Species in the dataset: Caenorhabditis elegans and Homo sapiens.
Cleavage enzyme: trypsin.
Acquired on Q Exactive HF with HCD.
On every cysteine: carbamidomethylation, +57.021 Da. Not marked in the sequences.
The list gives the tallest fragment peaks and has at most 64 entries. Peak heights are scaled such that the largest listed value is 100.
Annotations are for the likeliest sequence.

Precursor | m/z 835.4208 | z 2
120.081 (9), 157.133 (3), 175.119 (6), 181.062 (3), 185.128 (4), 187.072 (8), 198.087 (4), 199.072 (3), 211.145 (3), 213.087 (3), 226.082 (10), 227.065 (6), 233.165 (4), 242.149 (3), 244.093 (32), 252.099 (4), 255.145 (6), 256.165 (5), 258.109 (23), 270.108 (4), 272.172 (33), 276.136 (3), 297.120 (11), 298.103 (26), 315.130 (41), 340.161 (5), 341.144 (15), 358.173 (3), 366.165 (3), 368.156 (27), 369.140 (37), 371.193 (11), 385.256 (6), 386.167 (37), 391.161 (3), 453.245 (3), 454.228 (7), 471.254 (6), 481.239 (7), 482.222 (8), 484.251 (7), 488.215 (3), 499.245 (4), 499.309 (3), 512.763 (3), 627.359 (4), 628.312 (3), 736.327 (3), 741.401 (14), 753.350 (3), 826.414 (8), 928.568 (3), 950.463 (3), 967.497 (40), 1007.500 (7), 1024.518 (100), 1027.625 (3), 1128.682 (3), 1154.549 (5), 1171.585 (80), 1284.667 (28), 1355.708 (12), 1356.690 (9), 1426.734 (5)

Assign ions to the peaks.
175.119 -> y1+ +R | 272.172 -> y2+ +P | 385.256 -> y3+ +L | 627.359 -> y5+ +QN | 741.401 -> y6+ +N | 967.497 -> y8+ +PE | 484.251 -> y8++ | 1024.518 -> y9+ +G | 512.763 -> y9++ | 1171.585 -> y10+ +F | 1284.667 -> y11+ +L | 1355.708 -> y12+ +A | 1426.734 -> y13+ +A | 244.093 -> b2+ +QD | 315.130 -> b3+ +A | 386.167 -> b4+ +A | 255.145 -> y2-NH3+ | 950.463 -> y8-NH3+ | 1007.500 -> y9-NH3+ | 1154.549 -> y10-NH3+ | 226.082 -> b2-H2O+ | 227.065 -> b2-NH3+ | 297.120 -> b3-H2O+ | 298.103 -> b3-NH3+ | 368.156 -> b4-H2O+ | 369.140 -> b4-NH3+ | 481.239 -> b5-H2O+ | 482.222 -> b5-NH3+ | 628.312 -> b6-H2O+ | 358.173 -> a4+ | 826.414 -> precursor-H2O++ | 157.133 -> int(AL-CO) | 185.128 -> int(AL) | 187.072 -> int(DA) | 211.145 -> int(LP) | 256.165 -> int(AAL) | 258.109 -> int(DAA) | 341.144 -> int(PEN) | 371.193 -> int(DAAL) | 453.245 -> int(QNLP) | 120.081 -> imm. F

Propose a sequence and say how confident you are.
QDAALFGPENQNLPR (secure)

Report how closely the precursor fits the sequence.
The m/z calculates to 835.4183, so the error is +3.0 ppm.